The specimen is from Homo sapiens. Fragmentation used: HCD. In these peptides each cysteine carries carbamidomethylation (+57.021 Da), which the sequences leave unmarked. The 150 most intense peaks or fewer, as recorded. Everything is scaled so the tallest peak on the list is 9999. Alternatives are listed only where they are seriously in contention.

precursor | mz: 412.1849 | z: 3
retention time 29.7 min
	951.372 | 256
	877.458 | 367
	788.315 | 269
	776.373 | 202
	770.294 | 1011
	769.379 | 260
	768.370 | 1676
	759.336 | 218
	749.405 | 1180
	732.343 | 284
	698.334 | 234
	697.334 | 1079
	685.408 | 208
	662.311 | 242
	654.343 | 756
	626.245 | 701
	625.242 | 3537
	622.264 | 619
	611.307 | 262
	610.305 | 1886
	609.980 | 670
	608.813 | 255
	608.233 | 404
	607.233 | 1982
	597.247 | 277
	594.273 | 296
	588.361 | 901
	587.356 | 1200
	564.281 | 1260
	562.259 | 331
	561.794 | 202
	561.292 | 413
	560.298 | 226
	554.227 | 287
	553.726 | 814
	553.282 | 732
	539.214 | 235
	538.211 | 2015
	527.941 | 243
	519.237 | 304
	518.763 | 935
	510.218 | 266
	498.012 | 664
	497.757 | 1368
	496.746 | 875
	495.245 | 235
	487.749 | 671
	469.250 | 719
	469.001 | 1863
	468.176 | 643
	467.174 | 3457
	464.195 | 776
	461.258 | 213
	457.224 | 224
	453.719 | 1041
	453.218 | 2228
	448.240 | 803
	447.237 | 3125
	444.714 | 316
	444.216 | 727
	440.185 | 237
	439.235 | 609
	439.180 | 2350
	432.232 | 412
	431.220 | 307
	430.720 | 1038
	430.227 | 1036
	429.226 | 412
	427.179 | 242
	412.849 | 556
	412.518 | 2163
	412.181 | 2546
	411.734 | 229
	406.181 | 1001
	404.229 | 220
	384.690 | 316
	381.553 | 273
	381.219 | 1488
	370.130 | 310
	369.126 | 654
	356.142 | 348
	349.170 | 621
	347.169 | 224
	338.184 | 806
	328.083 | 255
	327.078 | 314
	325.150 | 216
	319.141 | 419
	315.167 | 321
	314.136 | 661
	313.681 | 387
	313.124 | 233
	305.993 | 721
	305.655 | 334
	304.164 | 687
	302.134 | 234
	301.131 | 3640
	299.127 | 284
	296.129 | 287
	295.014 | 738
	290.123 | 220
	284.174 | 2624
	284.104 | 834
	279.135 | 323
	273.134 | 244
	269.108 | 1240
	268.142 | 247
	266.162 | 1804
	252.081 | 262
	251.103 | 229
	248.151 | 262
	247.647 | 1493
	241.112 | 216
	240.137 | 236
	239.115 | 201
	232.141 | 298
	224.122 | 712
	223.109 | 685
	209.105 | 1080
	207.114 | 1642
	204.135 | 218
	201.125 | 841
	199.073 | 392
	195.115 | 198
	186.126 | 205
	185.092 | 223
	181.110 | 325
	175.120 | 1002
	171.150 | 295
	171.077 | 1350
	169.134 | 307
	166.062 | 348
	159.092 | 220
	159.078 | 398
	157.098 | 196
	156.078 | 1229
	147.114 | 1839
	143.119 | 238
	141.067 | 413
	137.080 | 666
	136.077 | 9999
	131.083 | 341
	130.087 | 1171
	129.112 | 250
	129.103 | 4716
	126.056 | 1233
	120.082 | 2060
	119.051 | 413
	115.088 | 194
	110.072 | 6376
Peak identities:
110.072 → immonium H
129.103 → y1-H2O
130.087 → y1-NH3
131.083 → internal AS-CO
136.077 → immonium Y
137.080 → immonium Y M+1
141.067 → internal AS-H2O
147.114 → y1
159.078 → internal AS
171.077 → a2
181.110 → internal HA-CO
199.073 → b2
209.105 → internal HA
223.109 → internal SY-CO
224.122 → y3++
241.112 → internal MH-CO
251.103 → internal SY
266.162 → y2-H2O
269.108 → internal MH
273.134 → internal YH-CO
284.174 → y2
301.131 → internal YH
302.134 → internal YH M+1
305.655 → y4++
313.124 → b6++
349.170 → y5++
356.142 → internal SMH
384.690 → y6++
406.181 → parent-H2O+++
427.179 → internal SMHA
429.226 → y3-H2O
439.180 → a4
440.185 → a4 M+1
444.216 → y7-H2O++
444.714 → y7-H2O++ M+1
447.237 → y3
448.240 → y3 M+1
453.218 → y7++
453.719 → y7++ M+1
464.195 → internal YYH
467.174 → b4
468.176 → b4 M+1
510.218 → a5
538.211 → b5
539.214 → b5 M+1
562.259 → y9++
597.247 → a6
607.233 → b6-H2O
608.233 → b6-H2O M+1
610.305 → y4
611.307 → y4 M+1
625.242 → b6
626.245 → b6 M+1
697.334 → y5
698.334 → y5 M+1
768.370 → y6
769.379 → y6 M+1
770.294 → b7-H2O
788.315 → b7
951.372 → b8
Best candidate: (-17.03)-QSMHASYYHK - 0.99
Modifications: cyclisation to pyroglutamate on the N-terminus
Bond coverage: 9 of 9
Neutral mass: 1233.533 Da
Order not fixed by the main ion series: none